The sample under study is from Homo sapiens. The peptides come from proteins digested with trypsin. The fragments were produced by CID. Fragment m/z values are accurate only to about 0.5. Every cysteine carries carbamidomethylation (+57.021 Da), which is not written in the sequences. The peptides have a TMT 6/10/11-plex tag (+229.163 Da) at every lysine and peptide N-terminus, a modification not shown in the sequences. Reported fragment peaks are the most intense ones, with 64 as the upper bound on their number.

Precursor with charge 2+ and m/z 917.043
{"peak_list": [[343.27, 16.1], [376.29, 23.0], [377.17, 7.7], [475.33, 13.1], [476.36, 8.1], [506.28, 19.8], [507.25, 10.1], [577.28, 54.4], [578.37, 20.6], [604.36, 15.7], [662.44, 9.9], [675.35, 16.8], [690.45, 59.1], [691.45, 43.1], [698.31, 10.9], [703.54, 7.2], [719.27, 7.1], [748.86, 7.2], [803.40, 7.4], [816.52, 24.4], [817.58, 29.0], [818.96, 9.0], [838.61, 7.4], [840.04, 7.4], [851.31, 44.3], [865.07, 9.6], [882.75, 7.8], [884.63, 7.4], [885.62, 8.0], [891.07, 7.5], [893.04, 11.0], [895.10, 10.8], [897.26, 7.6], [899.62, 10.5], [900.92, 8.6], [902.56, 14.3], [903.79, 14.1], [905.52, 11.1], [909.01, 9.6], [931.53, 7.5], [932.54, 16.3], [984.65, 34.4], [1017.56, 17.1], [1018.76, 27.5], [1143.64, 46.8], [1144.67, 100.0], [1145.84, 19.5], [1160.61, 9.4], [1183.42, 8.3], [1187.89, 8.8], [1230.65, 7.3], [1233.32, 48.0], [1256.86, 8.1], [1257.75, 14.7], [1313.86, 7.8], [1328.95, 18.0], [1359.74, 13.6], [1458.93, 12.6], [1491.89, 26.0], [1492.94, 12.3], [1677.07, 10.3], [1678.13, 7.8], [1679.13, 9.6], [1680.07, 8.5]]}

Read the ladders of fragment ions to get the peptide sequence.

Taking the precursor at m/z 917.043 with its charge of 2+, we get a neutral mass of 1832.071 Da.

y series, read from the C-terminus, starting from water plus a proton (19.018):
y1 376.29: +357.27 = K(+229.16)
y2 475.33: +99.04 = V
y3 604.36: +129.03 = E
y4 703.54: +99.18 = V
y5 816.52: +112.98 = L/I
y6 931.53: +115.01 = D
y8 1143.64: +212.11 = possibly D + P, or L/I + V (order not shown)
y9 1256.86: +113.22 = L/I
Intact peptide (MH+) less the final y ion: 576.22 = an unread stretch

Reading the b ions from the N-terminus, with a proton (1.007) as the start:
b1 343.27: +342.26 = L/I with the terminal +229.16
b2 506.28: +163.01 = Y
b3 577.28: +71.00 = A
b4 690.45: +113.17 = L/I
b6 902.56: +212.11 = possibly D + P, or L/I + V (order not shown)
b7 1017.56: +115.00 = D

Sequence with mass gaps: LYAL<gap 212.11>DLVEVK. Any L could be I.

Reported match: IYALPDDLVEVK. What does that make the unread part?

- PD: calculated 212.080, observed 212.11
Calculated mass 1832.070 Da; observed 1832.071 Da.

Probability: 99%
Assignments:
  343.27 b1
  376.29 y1
  377.17 y1 M+1
  475.33 y2
  506.28 b2
  577.28 b3
  578.37 b3 M+1
  604.36 y3
  662.44 a4
  690.45 b4
  703.54 y4
  816.52 y5
  884.63 b6-H2O
  902.56 b6
  909.01 prec-NH3++
  931.53 y6
  1017.56 b7
  1143.64 y8
  1256.86 y9